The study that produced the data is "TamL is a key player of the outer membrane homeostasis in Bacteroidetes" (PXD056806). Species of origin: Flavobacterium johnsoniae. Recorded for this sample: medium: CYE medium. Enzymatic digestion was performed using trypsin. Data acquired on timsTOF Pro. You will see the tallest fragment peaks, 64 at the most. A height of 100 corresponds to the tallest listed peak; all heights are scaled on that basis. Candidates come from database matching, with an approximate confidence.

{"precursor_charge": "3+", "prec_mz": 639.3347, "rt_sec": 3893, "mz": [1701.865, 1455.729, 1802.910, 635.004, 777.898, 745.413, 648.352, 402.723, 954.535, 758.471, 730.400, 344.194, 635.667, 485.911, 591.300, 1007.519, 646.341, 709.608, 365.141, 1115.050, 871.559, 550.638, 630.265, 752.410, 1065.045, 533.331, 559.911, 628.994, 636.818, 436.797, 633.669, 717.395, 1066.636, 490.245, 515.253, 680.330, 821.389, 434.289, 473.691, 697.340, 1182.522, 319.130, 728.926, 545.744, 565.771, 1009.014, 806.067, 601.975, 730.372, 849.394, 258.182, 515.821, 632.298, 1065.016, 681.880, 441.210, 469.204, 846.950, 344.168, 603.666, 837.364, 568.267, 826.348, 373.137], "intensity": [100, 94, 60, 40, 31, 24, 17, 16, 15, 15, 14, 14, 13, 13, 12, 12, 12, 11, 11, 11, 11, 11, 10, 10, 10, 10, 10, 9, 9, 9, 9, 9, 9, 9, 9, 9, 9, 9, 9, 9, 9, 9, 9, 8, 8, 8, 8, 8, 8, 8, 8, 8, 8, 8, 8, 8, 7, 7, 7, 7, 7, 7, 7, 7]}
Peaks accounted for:
758.471  y7
871.559  y8
533.331  y10 2+
648.352  y12 2+
1455.729  y13
777.898  y14 2+
1701.865  y15
1802.910  y16
821.389  b15 2+
258.182  y2-NH3
344.194  b3-H2O
633.669  p-NH3 3+
Peptide matches:
  ITFVC(cam)N(deam)DGHLIADAIKK | probable
Theoretical neutral mass: 1914.9873 Da
Precursor mass error: -2.6 ppm
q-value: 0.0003
Source protein: Thioesterase (SAMN05444388_103175, A0A1M5KQW3)
Protein positions: 98-114
Neutral mass: 1914.982 Da
Order not fixed by the main ion series: N6-D7, G8-H9, I11-I15